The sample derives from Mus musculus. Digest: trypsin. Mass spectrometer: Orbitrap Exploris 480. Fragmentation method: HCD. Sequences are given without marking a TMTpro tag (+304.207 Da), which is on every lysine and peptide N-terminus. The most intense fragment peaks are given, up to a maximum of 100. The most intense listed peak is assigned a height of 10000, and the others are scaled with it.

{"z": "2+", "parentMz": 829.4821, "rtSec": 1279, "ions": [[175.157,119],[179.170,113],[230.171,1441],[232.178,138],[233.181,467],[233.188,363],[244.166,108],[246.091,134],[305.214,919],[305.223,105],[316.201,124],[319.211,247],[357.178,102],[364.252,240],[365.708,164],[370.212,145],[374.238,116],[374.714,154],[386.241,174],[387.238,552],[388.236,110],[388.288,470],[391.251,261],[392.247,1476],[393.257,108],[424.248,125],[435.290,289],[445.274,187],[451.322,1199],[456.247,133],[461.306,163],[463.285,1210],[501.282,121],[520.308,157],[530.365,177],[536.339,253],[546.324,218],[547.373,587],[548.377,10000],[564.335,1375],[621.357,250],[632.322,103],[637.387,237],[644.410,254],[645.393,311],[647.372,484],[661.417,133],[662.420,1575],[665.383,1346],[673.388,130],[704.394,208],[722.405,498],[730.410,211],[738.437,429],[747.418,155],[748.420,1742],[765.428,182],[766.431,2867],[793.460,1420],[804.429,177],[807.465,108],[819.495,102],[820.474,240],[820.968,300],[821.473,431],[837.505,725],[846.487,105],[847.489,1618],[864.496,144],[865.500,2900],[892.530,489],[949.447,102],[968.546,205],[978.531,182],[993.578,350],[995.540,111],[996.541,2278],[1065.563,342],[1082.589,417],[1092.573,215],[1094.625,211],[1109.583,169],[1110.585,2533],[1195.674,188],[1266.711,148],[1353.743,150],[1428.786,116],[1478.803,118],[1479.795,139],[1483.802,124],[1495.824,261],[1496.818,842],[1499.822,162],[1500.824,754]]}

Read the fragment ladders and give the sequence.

The precursor is at m/z 829.4821, its charge is 2+, and its neutral mass is 1656.950 Da.

In the y series, reading runs from the C-terminus and begins at water plus a proton (19.018):
y1 451.322: +432.304 = K(+304.21)
y2 548.377: +97.055 = P
y3 662.420: +114.043 = N
y4 793.460: +131.040 = M
y5 892.530: +99.070 = V
y6 993.578: +101.048 = T
y7 1094.625: +101.047 = T
y8 1195.674: +101.049 = T
y9 1266.711: +71.037 = A
Mass difference, last y ion to MH+: 391.25 = S with the terminal +304.21

b ladder, read from the N-terminal end, beginning with a proton (1.007):
b1 392.247: +391.240 = S with the terminal +304.21
b2 463.285: +71.038 = A
b3 564.335: +101.050 = T
b4 665.383: +101.048 = T
b5 766.431: +101.048 = T
b6 865.500: +99.069 = V
b7 996.541: +131.041 = M
b8 1110.585: +114.044 = N
Delta (MH+ - H2O - last b): 529.36 = maybe K(+304.21) + P; order not shown

Assigned peptide SATTTVMNPK, theoretical mass 1656.937 Da.

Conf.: 99%
Peak labels: [(451.32, "y1"), (548.38, "y2"), (662.42, "y3"), (793.46, "y4"), (892.53, "y5"), (993.58, "y6"), (1094.63, "y7"), (1195.67, "y8"), (1266.71, "y9"), (392.25, "b1"), (463.29, "b2"), (564.34, "b3"), (665.38, "b4"), (766.43, "b5"), (865.50, "b6"), (996.54, "b7"), (1110.59, "b8"), (530.37, "y2-18"), (644.41, "y3-18"), (645.39, "y3-17"), (445.27, "b2-18"), (546.32, "b3-18"), (647.37, "b4-18"), (748.42, "b5-18"), (847.49, "b6-18"), (978.53, "b7-18"), (1092.57, "b8-18"), (364.25, "a1"), (435.29, "a2"), (536.34, "a3"), (637.39, "a4"), (738.44, "a5"), (837.51, "a6"), (968.55, "a7"), (1082.59, "a8"), (820.47, "precursor-18(2+)"), (820.97, "precursor-17(2+)"), (246.09, "internal MN"), (305.21, "cleaved tag"), (821.47, "precursor-17(2+) isotope")]